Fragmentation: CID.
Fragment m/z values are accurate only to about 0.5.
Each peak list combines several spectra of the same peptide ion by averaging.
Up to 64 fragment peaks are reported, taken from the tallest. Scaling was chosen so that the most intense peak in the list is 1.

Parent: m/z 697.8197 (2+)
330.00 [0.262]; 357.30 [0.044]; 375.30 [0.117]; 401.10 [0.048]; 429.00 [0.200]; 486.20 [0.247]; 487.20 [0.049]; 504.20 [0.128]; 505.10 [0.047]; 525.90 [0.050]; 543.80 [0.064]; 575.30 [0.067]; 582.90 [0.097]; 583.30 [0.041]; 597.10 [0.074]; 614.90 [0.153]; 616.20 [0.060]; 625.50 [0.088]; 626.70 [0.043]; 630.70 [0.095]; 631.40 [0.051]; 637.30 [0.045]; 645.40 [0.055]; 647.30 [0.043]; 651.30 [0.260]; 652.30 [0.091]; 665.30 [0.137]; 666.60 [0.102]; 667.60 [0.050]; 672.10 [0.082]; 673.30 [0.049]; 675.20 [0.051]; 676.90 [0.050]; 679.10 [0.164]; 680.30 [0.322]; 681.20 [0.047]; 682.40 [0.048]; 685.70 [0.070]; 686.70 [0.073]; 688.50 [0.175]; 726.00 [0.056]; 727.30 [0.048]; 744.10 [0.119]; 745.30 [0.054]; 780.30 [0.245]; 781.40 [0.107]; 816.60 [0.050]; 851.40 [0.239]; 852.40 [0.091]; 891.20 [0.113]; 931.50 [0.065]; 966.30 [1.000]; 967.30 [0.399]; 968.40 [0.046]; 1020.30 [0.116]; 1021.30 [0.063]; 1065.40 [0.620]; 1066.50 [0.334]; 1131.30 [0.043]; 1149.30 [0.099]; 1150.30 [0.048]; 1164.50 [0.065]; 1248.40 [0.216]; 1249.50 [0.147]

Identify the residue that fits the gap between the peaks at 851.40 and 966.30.
Difference 114.90, in line with aspartate (D) (residue mass 115.03).

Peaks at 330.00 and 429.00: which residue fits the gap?
The spacing comes out at 99.00. That corresponds to valine (V), residue mass 99.07.

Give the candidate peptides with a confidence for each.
{"DDVVDAEFEEVK": "almost certain, 99%"}

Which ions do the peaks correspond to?
b3+ 330.00 | y3+ 375.30 | a4+ 401.10 | b4+ 429.00 | y4-H2O+ 486.20 | y4+ 504.20 | y4+ isotope 505.10 | y10++ 582.90 | b6-H2O+ 597.10 | b6+ 614.90 | y5+ 651.30 | y5+ isotope 652.30 | prec-H2O++ 688.50 | b7+ 744.10 | y6+ 780.30 | y6+ isotope 781.40 | y7+ 851.40 | y7+ isotope 852.40 | b8+ 891.20 | y8+ 966.30 | y8+ isotope 967.30 | b9+ 1020.30 | b9+ isotope 1021.30 | y9+ 1065.40 | y9+ isotope 1066.50 | b10-H2O+ 1131.30 | b10+ 1149.30 | b10+ isotope 1150.30 | y10+ 1164.50 | b11+ 1248.40 | b11+ isotope 1249.50

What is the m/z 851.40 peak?
m/z 851.40 = y7+; the last 7 residues (AEFEEVK), charge 1+.

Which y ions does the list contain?
y3, y4, y5, y6, y7, y8, y9 and y10.